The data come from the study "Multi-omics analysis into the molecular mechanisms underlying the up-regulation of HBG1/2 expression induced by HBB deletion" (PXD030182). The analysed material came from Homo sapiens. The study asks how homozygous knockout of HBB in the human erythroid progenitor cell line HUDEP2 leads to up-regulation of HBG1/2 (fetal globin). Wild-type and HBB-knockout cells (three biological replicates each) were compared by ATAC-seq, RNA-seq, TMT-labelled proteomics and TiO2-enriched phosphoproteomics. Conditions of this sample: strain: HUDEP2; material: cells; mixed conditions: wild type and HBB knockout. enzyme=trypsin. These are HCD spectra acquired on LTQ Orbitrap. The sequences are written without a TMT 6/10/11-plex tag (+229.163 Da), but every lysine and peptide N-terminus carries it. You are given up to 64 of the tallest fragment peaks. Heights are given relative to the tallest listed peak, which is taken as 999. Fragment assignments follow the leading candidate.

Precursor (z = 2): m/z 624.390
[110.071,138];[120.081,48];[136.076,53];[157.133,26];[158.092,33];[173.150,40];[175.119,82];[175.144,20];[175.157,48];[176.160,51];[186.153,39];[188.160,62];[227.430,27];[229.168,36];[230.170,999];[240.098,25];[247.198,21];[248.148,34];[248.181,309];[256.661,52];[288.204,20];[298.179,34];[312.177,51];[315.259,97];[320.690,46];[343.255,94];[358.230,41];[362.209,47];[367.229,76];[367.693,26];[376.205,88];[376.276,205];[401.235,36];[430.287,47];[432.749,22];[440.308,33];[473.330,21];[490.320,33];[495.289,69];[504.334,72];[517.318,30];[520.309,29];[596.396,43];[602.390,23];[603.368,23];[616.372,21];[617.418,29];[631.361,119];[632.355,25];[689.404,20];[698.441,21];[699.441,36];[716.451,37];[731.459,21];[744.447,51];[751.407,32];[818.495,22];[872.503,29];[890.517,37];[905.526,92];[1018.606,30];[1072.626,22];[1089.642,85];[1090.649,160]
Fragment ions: 376.276 (y1 +K); 504.334 (y2 +Q); 617.418 (y3 +I); 731.459 (y4 +N); 818.495 (y5 +S); 905.526 (y6 +S); 343.255 (b1 +I); 430.287 (b2 +S); 517.318 (b3 +S); 631.361 (b4 +N); 744.447 (b5 +I); 872.503 (b6 +Q); 401.235 (y5-NH3++); 315.259 (a1); 603.368 (a4); 716.451 (a5); 230.170 (tag ion)
Peptide candidates:
#1 ISSNIQK | 0.99
Elemental formula: C49[13C]8H100N12[15N]2O16 | Calculated mass: 1246.7651 Da | Bonds covered: 6 of 6 | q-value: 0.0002 | Source protein: Syntaxin-7 (STX7, O15400) | Species: Homo sapiens | Observed mass: 1246.765 Da | Residues whose order the peaks leave open: none